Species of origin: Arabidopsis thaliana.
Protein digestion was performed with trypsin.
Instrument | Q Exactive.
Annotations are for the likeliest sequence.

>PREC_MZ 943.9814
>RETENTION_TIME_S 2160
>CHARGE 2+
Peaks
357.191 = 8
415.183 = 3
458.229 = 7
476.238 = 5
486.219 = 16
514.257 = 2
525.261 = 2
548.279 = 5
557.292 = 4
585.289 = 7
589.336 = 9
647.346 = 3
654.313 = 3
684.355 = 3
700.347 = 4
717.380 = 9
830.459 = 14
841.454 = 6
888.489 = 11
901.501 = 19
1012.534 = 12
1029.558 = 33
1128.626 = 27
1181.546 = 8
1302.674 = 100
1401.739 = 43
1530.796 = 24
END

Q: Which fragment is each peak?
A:
y4 476.238
y6 717.380
y7 830.459
y8 901.501
y9 1029.558
y10 1128.626
y11 1302.674
y12 1401.739
y13 1530.796
b5 486.219
b6 585.289
y4-H2O 458.229
y6-NH3 700.347
y9-NH3 1012.534
a6 557.292
internal DVAE 415.183

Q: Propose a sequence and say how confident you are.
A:
1. ADVAEVC[Propionamide]VQALQLEEAK - 0.90